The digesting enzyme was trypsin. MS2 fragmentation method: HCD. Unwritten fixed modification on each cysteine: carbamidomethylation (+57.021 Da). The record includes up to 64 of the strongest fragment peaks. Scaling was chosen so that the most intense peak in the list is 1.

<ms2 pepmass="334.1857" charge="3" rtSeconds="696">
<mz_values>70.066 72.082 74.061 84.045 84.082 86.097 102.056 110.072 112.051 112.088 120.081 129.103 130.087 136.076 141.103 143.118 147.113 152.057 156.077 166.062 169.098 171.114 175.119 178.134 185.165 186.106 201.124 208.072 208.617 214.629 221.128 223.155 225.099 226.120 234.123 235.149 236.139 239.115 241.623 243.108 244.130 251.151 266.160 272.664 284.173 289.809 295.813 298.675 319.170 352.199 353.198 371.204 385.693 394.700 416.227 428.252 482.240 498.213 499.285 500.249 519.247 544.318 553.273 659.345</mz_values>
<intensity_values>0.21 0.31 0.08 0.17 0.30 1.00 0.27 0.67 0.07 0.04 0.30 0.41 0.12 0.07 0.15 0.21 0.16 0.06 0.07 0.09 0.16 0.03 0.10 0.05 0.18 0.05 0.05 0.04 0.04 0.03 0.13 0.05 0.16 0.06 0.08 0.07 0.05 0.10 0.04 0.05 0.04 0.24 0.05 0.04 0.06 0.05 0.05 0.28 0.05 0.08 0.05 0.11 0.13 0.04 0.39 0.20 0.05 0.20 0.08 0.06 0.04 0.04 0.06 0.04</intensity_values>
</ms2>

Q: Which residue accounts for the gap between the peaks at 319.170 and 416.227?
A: Gap: 97.057 | Match: proline (P) | Residue mass: 97.053

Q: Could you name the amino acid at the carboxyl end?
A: The residue is arginine (R).

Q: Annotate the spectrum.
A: 175.119 is y1, 319.170 is y3, 416.227 is y4, 208.617 is y4++, 544.318 is y5, 272.664 is y5++, 659.345 is y6, 394.700 is y7++, 385.693 is y7-H2O++, 185.165 is a2, 70.066 is immonium P, 72.082 is immonium V, 84.045 is immonium E-H2O, 84.082 is immonium K-NH3, 86.097 is immonium L/I, 102.056 is immonium E, 112.088 is immonium R-NH3

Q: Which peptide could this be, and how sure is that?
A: {"LVEDKPGSR": "99%"}

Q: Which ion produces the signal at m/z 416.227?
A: It is y4 at m/z 416.227: the last 4 residues (PGSR), charge 1+.